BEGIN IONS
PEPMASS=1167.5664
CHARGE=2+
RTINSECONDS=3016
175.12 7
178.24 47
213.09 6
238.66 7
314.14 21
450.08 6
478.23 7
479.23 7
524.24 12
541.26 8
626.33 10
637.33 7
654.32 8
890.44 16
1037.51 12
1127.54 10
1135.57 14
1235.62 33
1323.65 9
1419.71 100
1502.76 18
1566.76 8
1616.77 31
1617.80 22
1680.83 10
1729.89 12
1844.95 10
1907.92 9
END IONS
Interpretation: PDTINLNM(ox)PSPTFGGSTGGWLR
Estimated probability: 0.90
PTMs: oxidation on M8; Cleavages seen: 10 of 21; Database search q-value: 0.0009; Residues the ladder does not order: P1-D2, L6-N7, P9-S10, P11-T12, G14-L21
Peaks accounted for:
175.12,y1
213.09,b2
314.14,b3
524.24,b5-NH3
541.26,b5
637.33,b6-NH3
890.44,y9
1037.51,y10
1135.57,parent-CH4SO(2+)
1235.62,y12
1419.71,y14
1566.76,y15
1907.92,y18

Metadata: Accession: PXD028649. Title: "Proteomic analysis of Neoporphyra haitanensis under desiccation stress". The sample is from Pyropia haitanensis. Sample details: material: thalli; treatment: hydrated (control). Digestion enzyme: trypsin. Fragmentation was carried out by HCD, with Orbitrap Fusion Lumos as the instrument.